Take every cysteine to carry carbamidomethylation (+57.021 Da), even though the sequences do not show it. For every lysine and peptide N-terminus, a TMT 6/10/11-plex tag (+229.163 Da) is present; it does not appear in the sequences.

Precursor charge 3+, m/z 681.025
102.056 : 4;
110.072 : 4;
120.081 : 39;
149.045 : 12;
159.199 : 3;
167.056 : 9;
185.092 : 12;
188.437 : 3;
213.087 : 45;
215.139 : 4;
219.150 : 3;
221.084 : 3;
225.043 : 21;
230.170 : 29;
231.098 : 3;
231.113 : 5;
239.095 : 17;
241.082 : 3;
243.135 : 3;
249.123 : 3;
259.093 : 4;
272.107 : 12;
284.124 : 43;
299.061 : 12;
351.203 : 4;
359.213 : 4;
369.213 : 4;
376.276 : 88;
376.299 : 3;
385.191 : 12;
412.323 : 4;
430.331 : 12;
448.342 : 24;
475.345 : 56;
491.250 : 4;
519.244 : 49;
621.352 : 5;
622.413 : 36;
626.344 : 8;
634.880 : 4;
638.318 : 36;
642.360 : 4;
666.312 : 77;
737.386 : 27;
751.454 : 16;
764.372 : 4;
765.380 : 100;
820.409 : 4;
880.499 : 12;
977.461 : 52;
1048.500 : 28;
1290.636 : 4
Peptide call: ECFVPDAIEEFVK
Match probability: 99%
Lower-ranked matches: none
Calculated mass: 2040.0644 Da
Share of listed intensity explained: 79%
Cleavages seen: 11 of 12
Protein match: Myosin heavy chain 7-like isoform X1 (myh7l, A0AC58H620)
Residues: 36-48
Observed mass: 2040.053 Da
Order taken from the database: P5-D6
Assigned peaks: b4 (765.38); y1 (376.28); b3 (666.31); y2 (475.35); b6 (977.46); b2 (519.24); int. PD (213.09); int. PDA (284.12); imm F (120.08); y3 (622.41); a3 (638.32); cleaved tag (230.17); b7 (1048.50); a4 (737.39); y4 (751.45); int. PD-CO (185.09); y5 (880.50); a2 (491.25); imm E (102.06); b1 (359.21); int. IE-CO (215.14); int. EE (259.09); b9 (1290.64); int. EE-CO (231.10); int. IE (243.14); int. EE-H2O (241.08)

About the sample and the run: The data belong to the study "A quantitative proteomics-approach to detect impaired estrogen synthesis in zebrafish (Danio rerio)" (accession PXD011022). The specimen is from Danio rerio. Sample details: material: liver; time: 21 days exposure. Proteins were proteolysed with trypsin. The instrument in this experiment was Q Exactive.